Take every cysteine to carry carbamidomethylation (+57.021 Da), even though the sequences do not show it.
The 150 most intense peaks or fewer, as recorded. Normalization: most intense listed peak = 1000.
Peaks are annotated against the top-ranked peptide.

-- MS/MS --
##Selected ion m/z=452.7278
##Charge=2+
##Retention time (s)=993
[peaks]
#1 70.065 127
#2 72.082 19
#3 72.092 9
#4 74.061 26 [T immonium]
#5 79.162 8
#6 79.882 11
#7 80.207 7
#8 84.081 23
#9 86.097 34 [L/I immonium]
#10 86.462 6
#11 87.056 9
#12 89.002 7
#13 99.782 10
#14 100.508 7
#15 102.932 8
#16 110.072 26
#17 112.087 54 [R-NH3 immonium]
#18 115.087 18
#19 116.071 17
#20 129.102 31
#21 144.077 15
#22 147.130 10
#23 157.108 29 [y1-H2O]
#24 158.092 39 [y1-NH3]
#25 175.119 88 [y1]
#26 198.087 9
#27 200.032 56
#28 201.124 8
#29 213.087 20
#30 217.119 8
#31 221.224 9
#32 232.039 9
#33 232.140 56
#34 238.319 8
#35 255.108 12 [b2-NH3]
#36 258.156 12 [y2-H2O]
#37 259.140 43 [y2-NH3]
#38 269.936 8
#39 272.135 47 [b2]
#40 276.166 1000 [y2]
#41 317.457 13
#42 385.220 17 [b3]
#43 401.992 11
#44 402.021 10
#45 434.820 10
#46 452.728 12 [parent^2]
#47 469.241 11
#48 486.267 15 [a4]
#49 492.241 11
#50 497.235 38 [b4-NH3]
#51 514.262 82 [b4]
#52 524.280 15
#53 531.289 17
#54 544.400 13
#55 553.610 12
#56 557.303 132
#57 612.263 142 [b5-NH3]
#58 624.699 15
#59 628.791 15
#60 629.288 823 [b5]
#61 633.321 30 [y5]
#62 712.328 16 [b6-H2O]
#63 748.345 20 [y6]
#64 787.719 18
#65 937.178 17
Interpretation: RDLEDTR (99%)
Mods: none
Mass error: +0.0 ppm
Intensity explained: 75%
Cleavages seen: 6 of 6
Precursor neutral mass: 903.441 Da

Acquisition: Sample from Schistosoma mansoni. Sample details: material: esophageal fragment; time: adult, 45 days after mouse infection. Protease used: trypsin.